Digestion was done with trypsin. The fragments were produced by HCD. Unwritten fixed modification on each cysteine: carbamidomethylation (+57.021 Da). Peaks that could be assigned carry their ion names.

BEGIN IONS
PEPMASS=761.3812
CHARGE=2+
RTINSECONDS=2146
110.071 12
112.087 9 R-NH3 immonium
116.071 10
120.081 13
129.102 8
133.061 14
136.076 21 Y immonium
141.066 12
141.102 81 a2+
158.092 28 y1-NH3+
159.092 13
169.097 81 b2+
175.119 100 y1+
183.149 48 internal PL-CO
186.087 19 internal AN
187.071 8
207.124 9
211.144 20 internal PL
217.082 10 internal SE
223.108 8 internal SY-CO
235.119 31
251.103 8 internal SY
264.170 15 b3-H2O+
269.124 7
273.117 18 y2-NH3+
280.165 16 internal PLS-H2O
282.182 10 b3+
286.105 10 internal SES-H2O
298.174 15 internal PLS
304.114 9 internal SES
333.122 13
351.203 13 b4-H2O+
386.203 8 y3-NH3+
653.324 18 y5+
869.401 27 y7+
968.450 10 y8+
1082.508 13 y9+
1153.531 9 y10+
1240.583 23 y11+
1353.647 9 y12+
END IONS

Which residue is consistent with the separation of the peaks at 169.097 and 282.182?
Observed difference: 113.085. Matching residue: leucine or isoleucine (L/I). Residue mass: 113.084.

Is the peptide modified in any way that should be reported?
Nope.

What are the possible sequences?
1. APLSANVSESYLDR (confidence 0.99)

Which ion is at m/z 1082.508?
m/z 1082.508 = y9+; the last 9 residues (NVSESYLDR), charge 1+.

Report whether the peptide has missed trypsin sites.
Zero.